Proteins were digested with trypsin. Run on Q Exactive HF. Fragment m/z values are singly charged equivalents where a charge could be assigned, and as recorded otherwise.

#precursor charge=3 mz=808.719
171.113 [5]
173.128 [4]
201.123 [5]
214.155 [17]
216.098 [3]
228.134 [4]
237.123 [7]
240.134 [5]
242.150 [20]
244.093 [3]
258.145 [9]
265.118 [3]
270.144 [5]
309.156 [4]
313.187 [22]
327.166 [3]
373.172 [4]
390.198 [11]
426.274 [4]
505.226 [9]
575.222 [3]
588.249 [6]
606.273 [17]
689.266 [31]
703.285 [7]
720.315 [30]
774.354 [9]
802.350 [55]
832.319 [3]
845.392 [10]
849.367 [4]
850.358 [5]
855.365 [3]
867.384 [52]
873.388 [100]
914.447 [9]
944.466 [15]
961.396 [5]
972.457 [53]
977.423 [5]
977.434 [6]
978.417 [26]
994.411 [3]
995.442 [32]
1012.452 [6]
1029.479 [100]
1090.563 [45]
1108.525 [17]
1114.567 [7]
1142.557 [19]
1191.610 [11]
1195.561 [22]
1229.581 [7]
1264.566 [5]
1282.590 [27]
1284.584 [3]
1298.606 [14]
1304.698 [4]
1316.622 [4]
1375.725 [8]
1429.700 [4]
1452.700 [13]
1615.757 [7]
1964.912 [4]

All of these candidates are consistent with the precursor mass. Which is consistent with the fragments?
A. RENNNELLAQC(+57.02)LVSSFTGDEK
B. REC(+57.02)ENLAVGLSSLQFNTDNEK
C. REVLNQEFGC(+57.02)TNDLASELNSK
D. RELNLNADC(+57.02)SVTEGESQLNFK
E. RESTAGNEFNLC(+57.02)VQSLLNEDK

Choice B (REC(+57.02)ENLAVGLSSLQFNTDNEK). Looking at matched b and y ions, we get 0 for A, 19 for B, 0 for C, 0 for D and 1 for E.

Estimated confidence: 99%
What each peak is:
171.113: internal AV
173.128: internal LS-CO
201.123: internal LS
214.155: internal LQ-CO
216.098: internal NT
228.134: internal NL
242.150: internal LQ
244.093: internal EN
258.145: y2-H2O+
373.172: y3-NH3+
390.198: y3+
505.226: y4+
575.222: b4+
606.273: y5+
689.266: b5+
703.285: y6-NH3+
720.315: y6+
774.354: a6+
802.350: b6+
845.392: a7+
849.367: y7-H2O+
850.358: y7-NH3+
867.384: y7+
873.388: b7+
944.466: a8+
972.457: b8+
977.434: y8-H2O+
978.417: y8-NH3+
995.442: y8+
1012.452: b9-NH3+
1029.479: b9+
1108.525: y9+
1114.567: a10+
1142.557: b10+
1195.561: y10+
1282.590: y11+
1298.606: b12-H2O+
1316.622: b12+
1429.700: b13+
1452.700: y13+